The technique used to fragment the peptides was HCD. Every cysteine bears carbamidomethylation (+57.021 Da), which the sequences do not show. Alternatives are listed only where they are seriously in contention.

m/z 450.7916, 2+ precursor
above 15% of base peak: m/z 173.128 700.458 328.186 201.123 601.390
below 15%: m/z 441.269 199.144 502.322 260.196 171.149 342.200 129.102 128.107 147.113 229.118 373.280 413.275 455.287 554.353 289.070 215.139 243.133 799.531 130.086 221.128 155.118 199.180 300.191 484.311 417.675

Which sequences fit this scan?
TVVVEIIK [0.99]

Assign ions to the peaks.
a2 at 173.128 | y6 at 700.458 | internal-VVE at 328.186 | b2 at 201.123 | y5 at 601.390 | internal-VVEI at 441.269 | internal-VV at 199.144 | y4 at 502.322 | y2 at 260.196 | internal-VV-CO at 171.149 | internal-VEI at 342.200 | y1-H2O at 129.102 | y1 at 147.113 | internal-VE at 229.118 | y3 at 373.280 | internal-VEII at 455.287 | internal-EI-CO at 215.139 | internal-EI at 243.133 | y7 at 799.531 | y1-NH3 at 130.086 | b3 at 300.191 | y4-H2O at 484.311

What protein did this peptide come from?
THUMP domain-containing protein 1 (THUMPD1, Q9NXG2), residues 238 to 245.